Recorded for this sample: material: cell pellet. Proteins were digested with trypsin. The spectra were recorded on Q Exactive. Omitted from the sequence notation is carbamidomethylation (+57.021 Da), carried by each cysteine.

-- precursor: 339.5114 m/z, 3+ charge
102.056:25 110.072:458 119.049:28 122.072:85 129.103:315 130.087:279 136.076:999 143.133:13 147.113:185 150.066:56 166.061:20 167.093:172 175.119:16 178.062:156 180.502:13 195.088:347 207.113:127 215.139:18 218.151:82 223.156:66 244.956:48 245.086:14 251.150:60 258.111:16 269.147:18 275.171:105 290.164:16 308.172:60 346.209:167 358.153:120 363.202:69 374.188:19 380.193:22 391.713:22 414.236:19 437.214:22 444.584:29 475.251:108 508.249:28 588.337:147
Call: AYGHLEAGAK
Confidence: 0.99
Other possibilities: none
Modifications: none | Mass error: +3.6 ppm | Intensity explained: 87% | Cleavages seen: 8 of 9 | From protein: Glyceraldehyde-3-phosphate dehydrogenase (HMPREF9195_01187, A0AA87NQA6) | Residues: 112-121 | Observed mass: 1015.512 Da
Fragment annotation: 102.056: imm(E), 110.072: imm(H), 129.103: y1-H2O, 130.087: y1-NH3, 136.076: imm(Y), 147.113: y1, 167.093: int GH-CO, 195.088: int GH, 207.113: a2, 218.151: y2, 223.156: int HL-CO, 251.150: int HL, 258.111: int EAG, 275.171: y3, 308.172: int GHL, 346.209: y4, 358.153: int YGH, 363.202: y7++, 380.193: int HLE, 391.713: y8++, 437.214: int GHLE, 475.251: y5, 588.337: y6